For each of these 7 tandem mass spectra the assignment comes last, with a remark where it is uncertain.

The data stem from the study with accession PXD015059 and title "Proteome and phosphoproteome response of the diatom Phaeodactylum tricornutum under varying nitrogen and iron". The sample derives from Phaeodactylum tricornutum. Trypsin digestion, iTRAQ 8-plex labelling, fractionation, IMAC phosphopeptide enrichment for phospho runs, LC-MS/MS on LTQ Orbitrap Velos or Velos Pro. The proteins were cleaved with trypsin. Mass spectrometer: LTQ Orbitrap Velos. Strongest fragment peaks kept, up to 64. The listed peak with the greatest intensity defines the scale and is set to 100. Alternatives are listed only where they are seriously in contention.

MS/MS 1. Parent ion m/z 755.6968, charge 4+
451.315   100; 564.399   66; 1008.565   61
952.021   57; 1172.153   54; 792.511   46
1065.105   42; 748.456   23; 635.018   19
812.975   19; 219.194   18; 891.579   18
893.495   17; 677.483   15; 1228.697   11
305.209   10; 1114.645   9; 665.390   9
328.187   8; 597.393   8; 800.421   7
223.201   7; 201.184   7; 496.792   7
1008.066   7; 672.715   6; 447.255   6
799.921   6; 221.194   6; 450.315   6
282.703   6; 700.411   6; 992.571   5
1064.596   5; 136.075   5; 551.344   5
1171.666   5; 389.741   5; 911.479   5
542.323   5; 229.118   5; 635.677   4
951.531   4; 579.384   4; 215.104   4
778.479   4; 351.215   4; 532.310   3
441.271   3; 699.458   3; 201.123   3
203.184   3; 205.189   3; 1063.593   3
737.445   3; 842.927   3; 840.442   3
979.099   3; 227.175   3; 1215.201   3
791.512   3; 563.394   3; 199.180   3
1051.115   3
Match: [iTRAQ8plex]-FVNLDVAK[iTRAQ8plex]EYDLLVDLIK[iTRAQ8plex], 99%
PTMs: an iTRAQ 8-plex tag on the N-terminus, an iTRAQ 8-plex tag on K8 and an iTRAQ 8-plex tag on K18
Error: -6.4 ppm
Bonds covered: 15 of 17
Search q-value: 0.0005
Organism: Phaeodactylum tricornutum
Peak annotations:
136.08  imm Y
199.18  int LL-CO
201.12  int LD-CO
215.10  int DV
227.18  int LL
229.12  int LD
282.70  y2++
305.21  cleaved tag
328.19  int LDV
441.27  int DLLV
451.32  y1
551.34  b2
564.40  y2
665.39  b3
677.48  y3
748.46  b8++
778.48  b4
792.51  y4
812.98  b9++
840.44  int K[iTRAQ8plex]EYD
891.58  y5
893.50  b5
952.02  b11++
979.10  y11++
992.57  b6
1008.57  b12++
1063.59  b7
1065.11  b13++
1114.65  b14++
1172.15  b15++
1228.70  b16++

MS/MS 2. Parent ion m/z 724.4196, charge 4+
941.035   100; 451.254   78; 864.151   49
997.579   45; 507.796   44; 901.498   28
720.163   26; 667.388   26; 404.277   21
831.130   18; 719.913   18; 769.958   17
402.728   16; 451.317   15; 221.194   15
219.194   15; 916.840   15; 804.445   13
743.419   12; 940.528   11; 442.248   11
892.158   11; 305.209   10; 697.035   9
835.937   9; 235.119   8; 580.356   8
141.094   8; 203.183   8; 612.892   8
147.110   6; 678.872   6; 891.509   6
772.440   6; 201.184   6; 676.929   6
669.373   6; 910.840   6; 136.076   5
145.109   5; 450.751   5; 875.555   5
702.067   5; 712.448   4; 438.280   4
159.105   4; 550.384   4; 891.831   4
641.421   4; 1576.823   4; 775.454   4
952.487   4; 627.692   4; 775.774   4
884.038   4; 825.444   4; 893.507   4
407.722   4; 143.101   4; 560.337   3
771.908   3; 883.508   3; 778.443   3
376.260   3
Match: [iTRAQ8plex]-VFGALK[iTRAQ8plex]GAADGGLDIPHSEK[iTRAQ8plex], 99%
PTMs: an iTRAQ 8-plex tag on the N-terminus, an iTRAQ 8-plex tag on K6 and an iTRAQ 8-plex tag on K20
Error: +2.2 ppm
Bonds covered: 13 of 19
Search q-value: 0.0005
Organism: Phaeodactylum tricornutum
Peak annotations:
235.12  int PH
305.21  cleaved tag
402.73  y4++
404.28  b1
442.25  y5-H2O++
451.25  y5++
451.32  y1
507.80  y6++
580.36  y2
612.89  b6++
641.42  b7++
667.39  y3
676.93  b8++
678.87  y10++
712.45  b9++
719.91  parent-H2O++++
720.16  parent-NH3++++
743.42  b17+++
769.96  b10++
771.91  y12++
772.44  b18+++
804.45  y4
831.13  y19+++
835.94  y14++
883.51  b13++
901.50  y5
941.04  b14++
997.58  b15++

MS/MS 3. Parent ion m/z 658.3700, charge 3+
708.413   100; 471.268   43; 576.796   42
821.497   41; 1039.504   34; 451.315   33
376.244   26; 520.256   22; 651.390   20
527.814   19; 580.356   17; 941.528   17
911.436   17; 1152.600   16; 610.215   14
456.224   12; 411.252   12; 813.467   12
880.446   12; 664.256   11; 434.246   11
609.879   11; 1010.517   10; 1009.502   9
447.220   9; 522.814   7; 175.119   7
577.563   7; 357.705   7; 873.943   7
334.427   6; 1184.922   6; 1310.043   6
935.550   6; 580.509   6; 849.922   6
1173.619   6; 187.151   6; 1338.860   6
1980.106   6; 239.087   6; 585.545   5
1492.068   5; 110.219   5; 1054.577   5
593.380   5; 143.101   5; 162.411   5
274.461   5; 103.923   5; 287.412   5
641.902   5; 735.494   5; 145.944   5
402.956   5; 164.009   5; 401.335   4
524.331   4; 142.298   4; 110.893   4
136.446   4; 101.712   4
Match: [iTRAQ8plex]-APAS[Phospho]TVQILGAEK[iTRAQ8plex], 70% / [iTRAQ8plex]-APAST[Phospho]VQILGAEK[iTRAQ8plex], 25%
Organism: Phaeodactylum tricornutum
Peak annotations for the leading candidate:
376.24  b1
411.25  y5++
451.32  y1
522.81  y7-H2O++
580.36  y2
651.39  y3
708.41  y4
813.47  b6-H3PO4
821.50  y5
941.53  b7-H3PO4
1039.50  b7

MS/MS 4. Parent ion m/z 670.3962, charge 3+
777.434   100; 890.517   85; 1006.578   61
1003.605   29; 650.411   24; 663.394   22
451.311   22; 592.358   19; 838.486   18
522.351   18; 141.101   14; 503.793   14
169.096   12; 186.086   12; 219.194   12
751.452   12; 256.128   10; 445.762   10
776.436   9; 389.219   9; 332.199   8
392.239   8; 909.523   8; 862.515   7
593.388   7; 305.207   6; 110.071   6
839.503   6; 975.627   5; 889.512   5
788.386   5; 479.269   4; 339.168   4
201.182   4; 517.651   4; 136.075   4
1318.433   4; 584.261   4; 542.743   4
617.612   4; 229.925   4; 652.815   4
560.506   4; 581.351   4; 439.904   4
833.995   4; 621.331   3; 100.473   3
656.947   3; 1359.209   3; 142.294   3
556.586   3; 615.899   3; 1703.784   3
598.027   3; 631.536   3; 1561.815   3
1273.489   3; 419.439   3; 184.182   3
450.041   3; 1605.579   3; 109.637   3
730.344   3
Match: [iTRAQ8plex]-SSLANLIPASTGAAK[iTRAQ8plex], 99%
PTMs: an iTRAQ 8-plex tag on the N-terminus and an iTRAQ 8-plex tag on K15
Error: -5.5 ppm
Bonds covered: 14 of 14
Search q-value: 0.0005
Organism: Phaeodactylum tricornutum
Peak annotations:
141.10  int PA-CO
169.10  int PA
186.09  int AN
256.13  int PAS
392.24  b1
451.31  y1
479.27  b2
503.79  y8++
522.35  y2
592.36  b3
593.39  y3
650.41  y4
663.39  b4
751.45  y5
777.43  b5
838.49  y6
890.52  b6
909.52  y7
1003.61  b7
1006.58  y8

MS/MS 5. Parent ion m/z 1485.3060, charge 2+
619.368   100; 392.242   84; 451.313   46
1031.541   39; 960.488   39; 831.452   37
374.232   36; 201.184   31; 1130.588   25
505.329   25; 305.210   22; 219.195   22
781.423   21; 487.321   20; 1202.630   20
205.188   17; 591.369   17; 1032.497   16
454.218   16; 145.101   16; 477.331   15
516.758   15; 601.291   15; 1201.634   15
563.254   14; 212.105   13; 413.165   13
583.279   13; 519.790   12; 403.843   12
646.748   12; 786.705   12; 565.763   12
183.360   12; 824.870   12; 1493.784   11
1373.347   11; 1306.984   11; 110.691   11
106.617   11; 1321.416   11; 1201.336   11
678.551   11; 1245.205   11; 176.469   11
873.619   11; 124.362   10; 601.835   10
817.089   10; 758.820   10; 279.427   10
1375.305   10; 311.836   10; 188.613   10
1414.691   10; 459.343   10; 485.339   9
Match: [iTRAQ8plex]-SINPDEAVAYGATVQAAILSGADK[iTRAQ8plex], 90%
PTMs: an iTRAQ 8-plex tag on the N-terminus and an iTRAQ 8-plex tag on K24
Error: +0.3 ppm
Bonds covered: 10 of 23
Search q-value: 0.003
Organism: Phaeodactylum tricornutum
Peak annotations:
305.21  cleaved tag
392.24  b1
413.17  int PDEA
451.31  y1
477.33  a2
487.32  b2-H2O
505.33  b2
591.37  a3
619.37  b3
781.42  y5
831.45  b5
960.49  b6
1031.54  b7
1130.59  b8
1201.63  b9
1202.63  b9 isotope

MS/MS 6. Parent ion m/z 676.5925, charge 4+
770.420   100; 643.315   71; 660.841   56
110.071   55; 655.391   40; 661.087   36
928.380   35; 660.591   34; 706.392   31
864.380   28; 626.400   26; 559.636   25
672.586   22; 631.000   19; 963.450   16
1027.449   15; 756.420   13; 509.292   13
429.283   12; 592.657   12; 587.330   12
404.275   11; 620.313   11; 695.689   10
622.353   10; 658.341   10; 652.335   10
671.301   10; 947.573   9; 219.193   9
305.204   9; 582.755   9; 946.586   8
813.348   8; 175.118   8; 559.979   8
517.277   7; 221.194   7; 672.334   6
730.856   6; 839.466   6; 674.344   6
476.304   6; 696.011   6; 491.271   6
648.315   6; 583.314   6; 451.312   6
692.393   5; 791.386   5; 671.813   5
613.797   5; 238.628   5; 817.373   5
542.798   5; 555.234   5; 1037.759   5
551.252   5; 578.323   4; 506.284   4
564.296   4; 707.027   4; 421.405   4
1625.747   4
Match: [iTRAQ8plex]-EADGSLRPLPAQHVDTGM[Oxidation]GFER, 90%
PTMs: an iTRAQ 8-plex tag on the N-terminus and oxidation on M18
Error: +0.7 ppm
Bonds covered: 9 of 21
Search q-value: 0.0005
Organism: Phaeodactylum tricornutum
Peak annotations:
110.07  imm H
175.12  y1
517.28  b7++
559.64  b13+++
582.76  y10++
592.66  b14+++
620.31  b3
622.35  b9++
631.00  b15+++
660.59  parent-CH4SO++++
660.84  parent-CH4SO++++ isotope
661.09  parent-CH4SO++++ 2nd isotope
672.33  parent-NH3++++
706.39  b11++
770.42  b12++
813.35  y7
864.38  y8-CH4SO
928.38  y8
963.45  y9-CH4SO
1027.45  y9

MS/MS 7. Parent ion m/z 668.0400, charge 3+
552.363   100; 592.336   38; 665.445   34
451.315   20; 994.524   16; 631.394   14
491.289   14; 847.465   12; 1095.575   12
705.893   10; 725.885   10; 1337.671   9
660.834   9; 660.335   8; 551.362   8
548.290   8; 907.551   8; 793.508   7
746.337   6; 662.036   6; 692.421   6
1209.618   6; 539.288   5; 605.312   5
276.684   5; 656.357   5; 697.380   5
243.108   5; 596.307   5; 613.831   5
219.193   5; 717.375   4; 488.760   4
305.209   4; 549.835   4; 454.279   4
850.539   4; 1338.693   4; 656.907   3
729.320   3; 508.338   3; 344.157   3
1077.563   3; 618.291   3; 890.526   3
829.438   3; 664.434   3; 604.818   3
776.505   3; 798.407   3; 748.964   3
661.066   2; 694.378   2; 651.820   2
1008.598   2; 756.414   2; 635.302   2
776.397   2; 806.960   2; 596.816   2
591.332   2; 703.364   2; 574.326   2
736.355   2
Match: [iTRAQ8plex]-WTPGTFTNQITK[iTRAQ8plex], 99%
PTMs: an iTRAQ 8-plex tag on the N-terminus and an iTRAQ 8-plex tag on K12
Error: -8.1 ppm
Bonds covered: 9 of 11
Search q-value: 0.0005
Organism: Phaeodactylum tricornutum
Peak annotations:
243.11  int NQ
276.68  y2++
305.21  cleaved tag
344.16  int TNQ
451.32  y1
454.28  y5++
491.29  b1
552.36  y2
574.33  b2-H2O
592.34  b2
662.04  parent-H2O+++
665.45  y3
697.38  y10-NH3++
705.89  y10++
756.41  y11++
793.51  y4
829.44  b5-H2O
847.47  b5
890.53  y5-NH3
907.55  y5
994.52  b6
1008.60  y6
1077.56  b7-H2O
1095.58  b7
1209.62  b8
1337.67  b9